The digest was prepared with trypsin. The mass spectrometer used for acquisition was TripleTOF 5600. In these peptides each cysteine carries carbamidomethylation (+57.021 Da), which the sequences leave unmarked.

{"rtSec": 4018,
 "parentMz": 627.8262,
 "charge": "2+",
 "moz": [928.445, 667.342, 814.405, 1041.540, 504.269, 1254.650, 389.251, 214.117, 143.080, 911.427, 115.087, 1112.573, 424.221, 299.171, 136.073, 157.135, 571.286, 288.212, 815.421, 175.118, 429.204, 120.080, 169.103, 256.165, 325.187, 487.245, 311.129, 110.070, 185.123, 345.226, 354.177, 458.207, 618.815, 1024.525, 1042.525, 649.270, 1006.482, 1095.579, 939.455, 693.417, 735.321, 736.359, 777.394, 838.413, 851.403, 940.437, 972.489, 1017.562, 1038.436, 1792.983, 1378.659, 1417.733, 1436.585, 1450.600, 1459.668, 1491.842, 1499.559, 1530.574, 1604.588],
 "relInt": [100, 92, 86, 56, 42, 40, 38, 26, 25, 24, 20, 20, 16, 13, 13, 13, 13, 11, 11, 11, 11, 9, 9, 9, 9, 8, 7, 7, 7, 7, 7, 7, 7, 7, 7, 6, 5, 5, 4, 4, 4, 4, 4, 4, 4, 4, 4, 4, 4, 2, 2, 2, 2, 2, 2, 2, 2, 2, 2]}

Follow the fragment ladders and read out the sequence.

Precursor m/z = 627.8262, charge = 2+, neutral mass = 1253.638 Da.

y fragments, read from the C-terminus, starting with one water and one proton (19.018):
y1 175.118: +156.100 = R
y3 389.251: +214.133 = a gap that may be L/I + T (this step gives no order)
y4 504.269: +115.018 = D
y5 667.342: +163.073 = Y
y6 814.405: +147.063 = F
y7 928.445: +114.040 = N
y8 1041.540: +113.095 = L/I
y9 1112.573: +71.033 = A
From: last y ion; to: whole peptide (MH+); difference: 142.07 = tentatively A + A

b ladder (N-terminus first), start = proton (1.007):
b2 143.080: +142.073 = tentatively A + A
b3 214.117: +71.037 = A

That gives [142.073 Da]ALNFYD[214.133 Da]R; these steps do not settle the rest. Mass does not tell L from I, so L stands for either.

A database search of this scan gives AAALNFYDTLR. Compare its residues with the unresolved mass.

AA accounts for the 142.073 gap (calc. 142.074).
TL accounts for the 214.133 gap (calc. 214.132).
Peptide mass: 1253.640 Da (calculated).

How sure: 99%
Assignments: 928.445 (y(7)) | 667.342 (y(5)) | 814.405 (y(6)) | 1041.540 (y(8)) | 504.269 (y(4)) | 1254.650 (prec) | 389.251 (y(3)) | 214.117 (b(3)) | 143.080 (b(2)) | 911.427 (y(7)-NH3) | 115.087 (a(2)) | 1112.573 (y(9)) | 424.221 (b(5)-NH3) | 299.171 (int ALN) | 136.073 (Imm-Y) | 571.286 (b(6)-NH3) | 175.118 (y(1)) | 120.080 (Imm-F) | 256.165 (int AAL) | 487.245 (y(4)-NH3) | 618.815 (prec-H2O^2) | 1024.525 (y(8)-NH3)